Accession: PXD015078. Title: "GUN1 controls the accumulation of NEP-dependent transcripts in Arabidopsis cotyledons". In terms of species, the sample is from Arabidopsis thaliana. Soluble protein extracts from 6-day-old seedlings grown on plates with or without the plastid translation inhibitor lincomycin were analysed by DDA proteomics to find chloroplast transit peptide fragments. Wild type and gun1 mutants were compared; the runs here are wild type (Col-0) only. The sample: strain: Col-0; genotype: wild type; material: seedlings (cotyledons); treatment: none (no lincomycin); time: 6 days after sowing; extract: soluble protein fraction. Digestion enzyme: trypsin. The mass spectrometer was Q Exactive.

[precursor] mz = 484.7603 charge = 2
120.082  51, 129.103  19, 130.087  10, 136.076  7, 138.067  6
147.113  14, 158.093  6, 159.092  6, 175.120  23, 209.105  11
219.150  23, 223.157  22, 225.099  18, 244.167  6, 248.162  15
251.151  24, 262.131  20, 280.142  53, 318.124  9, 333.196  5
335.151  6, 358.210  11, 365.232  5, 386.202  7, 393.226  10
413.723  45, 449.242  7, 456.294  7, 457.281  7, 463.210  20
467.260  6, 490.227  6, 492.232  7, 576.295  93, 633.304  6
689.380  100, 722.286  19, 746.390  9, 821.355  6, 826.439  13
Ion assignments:
158.093,y1-NH3
175.120,y1
209.105,internal-AH
223.157,internal-HL-CO
251.151,internal-HL
262.131,b3-H2O
280.142,b3
318.124,y2-NH3
335.151,y2
365.232,a4
393.226,b4
413.723,y6^2
449.242,y7^2
463.210,y3
576.295,y4
689.380,y5
826.439,y6
Candidate sequences:
1. AAHLLQC[Carbamidomethyl]R, probability 0.99
Mods: carbamidomethylation on C7
Explained intensity: 64%
Bond coverage: 7 of 7
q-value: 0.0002